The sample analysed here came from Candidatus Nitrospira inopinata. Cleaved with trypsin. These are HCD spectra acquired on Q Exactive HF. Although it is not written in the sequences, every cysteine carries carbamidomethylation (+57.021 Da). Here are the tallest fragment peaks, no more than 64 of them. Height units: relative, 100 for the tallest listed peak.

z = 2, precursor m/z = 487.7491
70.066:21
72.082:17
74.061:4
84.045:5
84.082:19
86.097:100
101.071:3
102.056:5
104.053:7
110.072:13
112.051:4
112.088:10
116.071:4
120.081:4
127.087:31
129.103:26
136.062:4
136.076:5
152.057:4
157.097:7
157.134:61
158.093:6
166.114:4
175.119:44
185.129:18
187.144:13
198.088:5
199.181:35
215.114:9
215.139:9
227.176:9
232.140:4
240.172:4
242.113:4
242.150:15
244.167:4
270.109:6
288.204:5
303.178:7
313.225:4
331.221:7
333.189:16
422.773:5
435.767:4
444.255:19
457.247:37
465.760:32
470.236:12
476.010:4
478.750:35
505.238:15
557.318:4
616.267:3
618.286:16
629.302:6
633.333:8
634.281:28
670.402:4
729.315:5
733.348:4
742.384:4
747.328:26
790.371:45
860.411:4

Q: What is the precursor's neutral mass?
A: 973.484 Da, obtained as 2 × (m/z − 1.00728).

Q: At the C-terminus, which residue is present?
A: That is arginine (R).

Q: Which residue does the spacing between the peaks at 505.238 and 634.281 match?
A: A gap of 129.043 fits glutamate (E), residue mass 129.043.

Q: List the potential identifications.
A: AIGVEGDSAR [0.99]

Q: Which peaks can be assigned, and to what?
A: 72.082: imm V; 84.045: imm E-H2O; 86.097: imm L/I; 102.056: imm E; 112.088: imm R-NH3; 129.103: int(GV-CO); 157.097: int(GV); 157.134: a2; 158.093: y1-NH3; 175.119: y1; 185.129: b2; 242.150: b3; 333.189: y3; 505.238: y5; 616.267: y6-H2O; 634.281: y6; 733.348: y7; 790.371: y8

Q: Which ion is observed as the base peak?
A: That's imm L/I at m/z 86.097, in other words the immonium ion of leucine or isoleucine.

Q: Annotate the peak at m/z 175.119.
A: m/z: 175.119 | Ion: y1 | Description: the last residue (R), charge 1+

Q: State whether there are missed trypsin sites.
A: It has none.

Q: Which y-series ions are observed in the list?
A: y1, y3, y5, y6, y7 and y8.